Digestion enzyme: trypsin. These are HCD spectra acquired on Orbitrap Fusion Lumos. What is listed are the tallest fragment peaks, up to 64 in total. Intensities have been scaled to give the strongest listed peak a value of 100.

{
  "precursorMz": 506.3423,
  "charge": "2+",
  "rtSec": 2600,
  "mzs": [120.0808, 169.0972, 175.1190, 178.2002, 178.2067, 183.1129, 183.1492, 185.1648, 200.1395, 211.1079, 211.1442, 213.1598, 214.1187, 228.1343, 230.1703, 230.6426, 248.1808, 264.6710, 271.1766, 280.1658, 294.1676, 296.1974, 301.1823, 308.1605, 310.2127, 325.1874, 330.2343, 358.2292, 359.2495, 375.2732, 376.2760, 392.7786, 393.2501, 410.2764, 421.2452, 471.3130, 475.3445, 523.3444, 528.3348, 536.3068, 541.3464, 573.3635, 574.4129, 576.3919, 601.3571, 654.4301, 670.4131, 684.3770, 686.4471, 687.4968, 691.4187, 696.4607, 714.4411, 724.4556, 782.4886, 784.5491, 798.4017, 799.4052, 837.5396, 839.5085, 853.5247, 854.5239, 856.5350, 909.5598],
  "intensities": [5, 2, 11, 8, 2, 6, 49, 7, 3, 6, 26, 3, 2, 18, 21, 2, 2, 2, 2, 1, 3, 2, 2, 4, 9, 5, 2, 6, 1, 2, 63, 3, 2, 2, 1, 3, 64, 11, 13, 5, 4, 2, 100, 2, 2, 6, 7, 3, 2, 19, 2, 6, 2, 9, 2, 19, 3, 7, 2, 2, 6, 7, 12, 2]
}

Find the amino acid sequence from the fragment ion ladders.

Precursor (2+) at m/z 506.3423: neutral mass 1010.670 Da.

y fragments, read from the C-terminus, starting with one water and one proton (19.018):
y1 376.2760: +357.2582 = K(+229.16)
y2 475.3445: +99.0685 = V
y3 574.4129: +99.0684 = V
y4 687.4968: +113.0839 = L/I
y5 784.5491: +97.0523 = P
Last y ion to MH+: 227.13 = a gap that could be A + R, or L/I + N, or Q + V

b series (read from the N-terminus; start 1.007, a proton):
b2 228.1343: +227.1270 = a gap that could be A + R, or L/I + N, or Q + V
b3 325.1874: +97.0531 = P

Sequence with mass gaps: <227.1270>PLVVK(+229.16). Mass does not tell L from I, so L stands for either.

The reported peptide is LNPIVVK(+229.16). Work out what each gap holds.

227.1270 = LN (calculated 227.127)
Peptide mass: 1010.669 Da (calculated).

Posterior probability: 98%
Assignments:
- 183.1492: int(PI-CO)
- 185.1648: int(IV-CO)
- 200.1395: a2
- 211.1079: b2-NH3
- 211.1442: int(PI)
- 213.1598: int(IV)
- 228.1343: b2
- 230.1703: cleaved tag
- 308.1605: b3-NH3
- 310.2127: int(PIV)
- 325.1874: b3
- 359.2495: y1-NH3
- 376.2760: y1
- 392.7786: y5^2
- 421.2452: b4-NH3
- 475.3445: y2
- 574.4129: y3
- 687.4968: y4
- 784.5491: y5